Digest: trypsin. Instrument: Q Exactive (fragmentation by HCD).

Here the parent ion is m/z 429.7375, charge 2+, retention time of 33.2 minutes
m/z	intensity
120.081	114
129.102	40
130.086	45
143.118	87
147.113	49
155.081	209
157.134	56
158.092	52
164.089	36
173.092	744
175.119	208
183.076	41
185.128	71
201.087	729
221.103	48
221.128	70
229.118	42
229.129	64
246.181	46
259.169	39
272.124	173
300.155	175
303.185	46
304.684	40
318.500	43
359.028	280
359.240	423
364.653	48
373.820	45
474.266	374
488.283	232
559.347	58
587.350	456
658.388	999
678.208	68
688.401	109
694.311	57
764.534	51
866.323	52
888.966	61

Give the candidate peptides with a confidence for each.
AEALDLAR 99%

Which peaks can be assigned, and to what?
175.119 y(1) +R; 359.240 y(3) +LA; 474.266 y(4) +D; 587.350 y(5) +L; 658.388 y(6) +A; 201.087 b(2) +AE; 272.124 b(3) +A; 158.092 y(1)-NH3; 229.129 y(2)-NH3; 183.076 b(2)-H2O; 173.092 a(2); 157.134 int AL-CO; 185.128 int AL; 229.118 int LD; 300.155 int ALD